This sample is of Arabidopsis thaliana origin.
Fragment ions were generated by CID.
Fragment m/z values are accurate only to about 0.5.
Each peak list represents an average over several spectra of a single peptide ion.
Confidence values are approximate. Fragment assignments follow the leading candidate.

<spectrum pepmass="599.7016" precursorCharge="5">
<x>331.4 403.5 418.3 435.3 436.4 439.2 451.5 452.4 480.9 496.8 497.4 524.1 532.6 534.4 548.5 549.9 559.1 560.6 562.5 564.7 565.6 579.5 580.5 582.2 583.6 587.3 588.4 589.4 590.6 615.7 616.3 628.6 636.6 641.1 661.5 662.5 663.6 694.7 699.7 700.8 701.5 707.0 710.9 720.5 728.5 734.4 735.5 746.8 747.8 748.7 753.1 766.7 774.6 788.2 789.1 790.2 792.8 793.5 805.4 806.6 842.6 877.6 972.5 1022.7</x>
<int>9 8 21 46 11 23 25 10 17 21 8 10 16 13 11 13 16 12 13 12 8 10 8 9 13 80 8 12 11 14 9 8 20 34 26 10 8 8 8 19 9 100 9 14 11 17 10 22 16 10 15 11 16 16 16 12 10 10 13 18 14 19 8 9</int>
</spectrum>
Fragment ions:
435.3	y3
534.4	y4
720.5	y6
774.6	y13²⁺
707.0	y18³⁺
806.6	b5
877.6	b6
972.5	b15²⁺
548.5	a3
418.3	b1 or y3-NH3
436.4	y3 13C
Match: [iTRAQ8plex]-ITGDDAPGETWHIVFTTEGEVPYR
Chance of being right: 0.90
From protein: Ferredoxin--NADP reductase, leaf isozyme 1, chloroplastic (LFNR1, Q9FKW6) | Protein positions: 94-117